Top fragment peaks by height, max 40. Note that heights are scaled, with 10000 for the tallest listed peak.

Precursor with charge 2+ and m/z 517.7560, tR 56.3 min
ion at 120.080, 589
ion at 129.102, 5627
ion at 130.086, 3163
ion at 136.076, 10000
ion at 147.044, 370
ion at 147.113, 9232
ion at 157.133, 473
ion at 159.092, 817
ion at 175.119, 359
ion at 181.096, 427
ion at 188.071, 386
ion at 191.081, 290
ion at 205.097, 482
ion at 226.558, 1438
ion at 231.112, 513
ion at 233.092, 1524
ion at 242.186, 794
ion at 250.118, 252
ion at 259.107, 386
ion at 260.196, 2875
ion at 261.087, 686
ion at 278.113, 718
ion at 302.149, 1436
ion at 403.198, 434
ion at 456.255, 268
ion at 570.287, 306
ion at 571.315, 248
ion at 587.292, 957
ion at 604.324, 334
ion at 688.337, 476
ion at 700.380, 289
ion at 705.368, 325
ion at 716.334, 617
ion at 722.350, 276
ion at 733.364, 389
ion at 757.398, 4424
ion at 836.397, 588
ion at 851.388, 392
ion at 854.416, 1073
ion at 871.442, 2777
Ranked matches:
1. YNGLREPW, almost certain
Theoretical neutral mass: 1033.4981 Da | Error: -0.7 ppm | Explained intensity: 45% | From protein: 2-oxoacid:ferredoxin oxidoreductase, beta subunit (Ferpe_1137, H9UCJ5) | Species: Fervidobacterium pennivorans | Cleavage: one end was not made by the enzyme | Residues the ladder does not order: none
Ion assignments: Imm-Y 136.076; Imm-W 159.092; y1+ 205.097; a2+ 250.118; b2-NH3+ 261.087; b2+ 278.113; y2+ 302.149; internal GLRE 456.255; y4+ 587.292; b5+ 604.324; y5+ 700.380; a6+ 705.368; b6-NH3+ 716.334; b6+ 733.364; y6+ 757.398; y7-NH3+ 854.416; y7+ 871.442

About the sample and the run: Organism of origin: Fervidobacterium pennivorans DSM 9078. Sample details: strain: DSM 9078; genome: CP003260. Protease used: trypsin. Instrument for these spectra: Orbitrap Exploris 480.